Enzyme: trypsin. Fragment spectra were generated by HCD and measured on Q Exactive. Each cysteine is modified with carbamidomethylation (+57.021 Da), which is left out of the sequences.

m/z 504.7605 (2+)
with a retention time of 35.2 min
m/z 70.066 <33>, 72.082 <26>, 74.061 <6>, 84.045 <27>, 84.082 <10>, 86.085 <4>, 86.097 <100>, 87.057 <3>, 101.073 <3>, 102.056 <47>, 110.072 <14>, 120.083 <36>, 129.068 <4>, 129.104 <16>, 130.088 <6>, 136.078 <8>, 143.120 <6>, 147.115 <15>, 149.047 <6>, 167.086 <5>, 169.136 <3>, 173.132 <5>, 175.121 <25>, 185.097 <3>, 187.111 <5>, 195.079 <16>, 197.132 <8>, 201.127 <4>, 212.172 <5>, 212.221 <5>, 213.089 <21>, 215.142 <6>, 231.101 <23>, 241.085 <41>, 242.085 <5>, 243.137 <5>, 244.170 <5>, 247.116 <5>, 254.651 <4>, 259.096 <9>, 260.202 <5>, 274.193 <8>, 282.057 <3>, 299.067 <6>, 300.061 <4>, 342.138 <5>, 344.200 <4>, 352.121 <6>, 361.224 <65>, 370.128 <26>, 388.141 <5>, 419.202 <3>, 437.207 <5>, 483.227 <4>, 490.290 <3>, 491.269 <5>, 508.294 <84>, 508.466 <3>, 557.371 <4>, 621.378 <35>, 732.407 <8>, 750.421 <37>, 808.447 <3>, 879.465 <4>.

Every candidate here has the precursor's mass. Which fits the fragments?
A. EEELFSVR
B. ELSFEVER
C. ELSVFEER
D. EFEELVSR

A, that is, EEELFSVR. Matched b and y ions: 10 for A, 3 for B, 3 for C and 3 for D.

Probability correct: 0.99
Peak annotations: {"72.082": "immonium V", "84.045": "immonium E-H2O", "86.097": "immonium L/I", "102.056": "a1", "120.083": "immonium F", "175.121": "y1", "187.111": "int. SV", "215.142": "int. EL-CO", "231.101": "a2", "241.085": "b2-H2O", "243.137": "int. EL", "254.651": "y4++", "259.096": "b2", "274.193": "y2", "344.200": "y3-NH3", "361.224": "y3", "370.128": "b3-H2O", "388.141": "b3", "490.290": "y4-H2O", "491.269": "y4-NH3", "508.294": "y4", "621.378": "y5", "732.407": "y6-H2O", "750.421": "y6", "879.465": "y7"}